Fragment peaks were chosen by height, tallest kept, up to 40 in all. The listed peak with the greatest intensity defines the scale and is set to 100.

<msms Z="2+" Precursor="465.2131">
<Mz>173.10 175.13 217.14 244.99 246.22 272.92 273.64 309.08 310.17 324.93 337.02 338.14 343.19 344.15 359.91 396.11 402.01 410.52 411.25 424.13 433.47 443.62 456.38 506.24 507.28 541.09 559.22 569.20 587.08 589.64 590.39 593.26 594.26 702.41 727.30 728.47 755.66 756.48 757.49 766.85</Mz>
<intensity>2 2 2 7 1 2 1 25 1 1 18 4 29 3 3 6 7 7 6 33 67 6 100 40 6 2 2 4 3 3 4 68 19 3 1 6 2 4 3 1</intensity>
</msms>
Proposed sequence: [Delta:H(2)C(2)]-M[Oxidation]YSYPAR (prob. 90%)
Precursor mass error: +0.4 ppm | Matched intensity: 72% | Cleavages seen: 5 of 6 | Protein: Heterogeneous nuclear ribonucleoproteins C1/C2 (HNRNPC, P07910) | Residues: 136-142 | Species: Homo sapiens
Fragment ions: 175.13: y1; 343.19: y3; 506.24: y4; 593.26: y5; 756.48: y6; 337.02: b2; 424.13: b3; 587.08: b4; 569.20: b4-H2O; 309.08: a2; 396.11: a3; 559.22: a4; 456.38: precursor-H2O++; 507.28: y4 isotope; 594.26: y5 isotope; 757.49: y6 isotope

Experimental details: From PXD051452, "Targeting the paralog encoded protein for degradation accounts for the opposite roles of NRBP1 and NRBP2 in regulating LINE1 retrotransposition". Material from Homo sapiens was analysed. The study asks how the paralogous pseudokinases NRBP1 and NRBP2 regulate LINE1 retrotransposition. Endogenous NRBP1/2 was immunoprecipitated from MCF-7 cells with an antibody recognising both proteins and compared with a normal rabbit IgG control, in three replicates, to define the interactome. Experimental condition: strain: MCF-7; material: cells; extract: immunoprecipitate, in-gel trypsin digest. Digested with trypsin. Fragments were measured at unit resolution, so match them within 0.5 m/z.